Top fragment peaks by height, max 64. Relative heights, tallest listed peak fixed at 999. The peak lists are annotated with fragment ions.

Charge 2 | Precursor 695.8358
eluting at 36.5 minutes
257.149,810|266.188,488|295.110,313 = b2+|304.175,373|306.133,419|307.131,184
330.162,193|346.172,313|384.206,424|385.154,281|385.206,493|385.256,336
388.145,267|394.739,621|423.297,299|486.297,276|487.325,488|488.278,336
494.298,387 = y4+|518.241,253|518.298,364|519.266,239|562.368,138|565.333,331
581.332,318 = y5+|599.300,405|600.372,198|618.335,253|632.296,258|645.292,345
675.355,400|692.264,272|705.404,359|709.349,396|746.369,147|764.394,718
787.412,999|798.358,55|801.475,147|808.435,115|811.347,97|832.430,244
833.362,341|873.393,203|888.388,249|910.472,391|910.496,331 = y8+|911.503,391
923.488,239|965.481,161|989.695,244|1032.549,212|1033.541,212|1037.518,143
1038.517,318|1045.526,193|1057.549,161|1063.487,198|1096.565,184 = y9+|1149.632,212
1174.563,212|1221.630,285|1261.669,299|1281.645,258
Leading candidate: FM[Oxidation]WSEISYLAK (confidence 0.90)
Bond coverage: 4 of 10; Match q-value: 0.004; Organism: Mus musculus; Observed mass: 1389.657 Da

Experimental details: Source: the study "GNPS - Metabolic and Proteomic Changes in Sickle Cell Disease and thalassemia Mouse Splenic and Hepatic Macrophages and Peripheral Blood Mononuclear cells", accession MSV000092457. The sample was sourced from Mus musculus. Macrophages isolated from spleen and liver, plus peripheral blood mononuclear cells, from mice; metabolomic and proteomic LC-MS on a timsTOF Pro 2. The sample: material: spleen macrophages; health: beta-thalassemia; genotype: Hbbth3/+ (heterozygous beta1/beta2 globin deletion). The digestion used trypsin. The instrument was timsTOF Pro 2.